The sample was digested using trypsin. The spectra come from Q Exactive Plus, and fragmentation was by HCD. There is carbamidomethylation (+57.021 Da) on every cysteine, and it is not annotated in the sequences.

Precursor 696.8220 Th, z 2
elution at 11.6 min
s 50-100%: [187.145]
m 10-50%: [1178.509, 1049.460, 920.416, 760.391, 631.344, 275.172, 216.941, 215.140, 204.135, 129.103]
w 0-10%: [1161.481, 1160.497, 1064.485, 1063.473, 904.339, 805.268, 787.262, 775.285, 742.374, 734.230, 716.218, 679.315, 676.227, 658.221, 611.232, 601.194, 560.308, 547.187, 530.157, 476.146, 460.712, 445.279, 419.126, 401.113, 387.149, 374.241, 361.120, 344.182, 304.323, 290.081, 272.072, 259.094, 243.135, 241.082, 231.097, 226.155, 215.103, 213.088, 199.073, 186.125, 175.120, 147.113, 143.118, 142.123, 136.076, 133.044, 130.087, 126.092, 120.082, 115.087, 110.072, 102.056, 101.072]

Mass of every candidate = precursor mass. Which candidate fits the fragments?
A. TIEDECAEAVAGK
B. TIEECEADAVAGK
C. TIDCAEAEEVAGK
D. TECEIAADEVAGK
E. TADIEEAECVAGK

B: TIEECEADAVAGK. Matched ions (b and y): 9 for A, 14 for B, 7 for C, 6 for D and 4 for E.

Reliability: 0.99
Labelled peaks:
- y1, 147.113
- y2, 204.135
- y3, 275.172
- y4, 374.241
- y5, 445.279
- y6, 560.308
- y7, 631.344
- y8, 760.391
- y9, 920.416
- y9^2, 460.712
- y10, 1049.460
- y11, 1178.509
- b2, 215.140
- b3, 344.182
- y1-H2O, 129.103
- y1-NH3, 130.087
- y2-H2O, 186.125
- y8-H2O, 742.374
- y11-H2O, 1160.497
- y11-NH3, 1161.481
- a2, 187.145
- EE-CO internal, 231.097
- EE-H2O internal, 241.082
- IE internal, 243.135
- EE internal, 259.094
- EC-H2O internal, 272.072
- EC internal, 290.081
- CEA internal, 361.120
- EADA internal, 387.149
- EEC-H2O internal, 401.113
- EEC internal, 419.126
- CEAD internal, 476.146
- imm(E), 102.056
- imm(C(cam)), 133.044